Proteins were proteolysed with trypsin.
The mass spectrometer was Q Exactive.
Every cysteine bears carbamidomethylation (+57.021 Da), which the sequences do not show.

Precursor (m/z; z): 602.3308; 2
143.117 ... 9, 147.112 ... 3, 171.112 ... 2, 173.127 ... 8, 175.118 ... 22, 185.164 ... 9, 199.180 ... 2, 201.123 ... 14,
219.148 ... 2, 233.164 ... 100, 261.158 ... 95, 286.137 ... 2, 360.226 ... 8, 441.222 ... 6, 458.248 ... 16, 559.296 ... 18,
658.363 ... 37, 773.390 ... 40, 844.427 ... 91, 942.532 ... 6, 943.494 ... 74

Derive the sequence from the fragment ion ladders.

Precursor m/z = 602.3308, charge = 2+, neutral mass = 1202.647 Da.

Reading the y ions from the C-terminus, with water plus a proton (19.018) as the start:
y1 175.118: +156.100 = R
y3 458.248: +283.130 = possibly P + W (order not shown)
y4 559.296: +101.048 = T
y5 658.363: +99.067 = V
y6 773.390: +115.027 = D
y7 844.427: +71.037 = A
y8 943.494: +99.067 = V
From the final y ion to the full peptide (MH+): 260.16 = possibly F + L/I (order not shown)

b ladder, read from the N-terminal end, beginning with a proton (1.007):
b2 261.158: +260.151 = possibly F + L/I (order not shown)
b3 360.226: +99.068 = V

Partial sequence: {260.151}VADVT{283.130}R.

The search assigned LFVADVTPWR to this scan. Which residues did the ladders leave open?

- LF: calculated 260.152, observed 260.151
- PW: calculated 283.132, observed 283.130
Its calculated mass is 1202.645 Da, and the precursor gives 1202.647.

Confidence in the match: 99%
Matched peaks:
* 233.164 = a2
* 261.158 = b2
* 844.427 = y7
* 943.494 = y8
* 773.390 = y6
* 658.363 = y5
* 175.118 = y1
* 559.296 = y4
* 458.248 = y3
* 201.123 = int VT
* 143.117 = int VA-CO
* 360.226 = b3
* 173.127 = int VT-CO
* 441.222 = y3-NH3
* 171.112 = int VA
* 286.137 = int VAD